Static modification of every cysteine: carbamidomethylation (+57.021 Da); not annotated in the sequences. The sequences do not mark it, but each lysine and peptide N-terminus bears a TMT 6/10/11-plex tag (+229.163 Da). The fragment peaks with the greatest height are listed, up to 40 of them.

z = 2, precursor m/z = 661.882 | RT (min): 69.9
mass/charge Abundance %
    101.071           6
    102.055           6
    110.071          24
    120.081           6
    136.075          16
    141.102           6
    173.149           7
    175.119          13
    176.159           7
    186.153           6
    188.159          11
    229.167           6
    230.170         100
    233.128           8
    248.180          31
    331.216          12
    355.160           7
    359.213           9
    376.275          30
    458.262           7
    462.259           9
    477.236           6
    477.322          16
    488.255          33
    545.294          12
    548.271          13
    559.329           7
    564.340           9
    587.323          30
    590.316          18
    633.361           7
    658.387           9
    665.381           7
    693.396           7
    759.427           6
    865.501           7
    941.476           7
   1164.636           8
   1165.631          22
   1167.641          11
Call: PMSLTGMK
Certainty: 0.98
Formula: C52[13C]8H105N11[15N]2O15S2
Calculated mass: 1321.7504 Da
Intensity explained: 33%
From protein: Alpha-2-antiplasmin (SERPINF2, P28800)
Organism: Bos taurus
Neutral mass: 1321.749 Da
Order not shown by the fragments: P1-M2, G6-M7
Peak labels:
376.275: y1
564.340: y3
665.381: y4
865.501: y6
458.262: b2
545.294: b3
658.387: b4
759.427: b5
230.170: whole tag

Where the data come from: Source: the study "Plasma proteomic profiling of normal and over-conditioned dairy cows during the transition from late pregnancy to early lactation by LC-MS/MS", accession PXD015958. Sample: Bos taurus. The study asks how the plasma proteome of dairy cows changes during the transition from late pregnancy to early lactation, and whether it differs between over-conditioned (high body condition score) and normal cows. Plasma from 5 cows per group at days -49, +7 and +21 relative to calving was measured by TMT 10plex quantitative proteomics, with a pooled internal standard in each plex. The sample: strain: Holstein; material: blood plasma. Enzyme used for proteolysis: trypsin. Note that the instrument was Q Exactive Plus.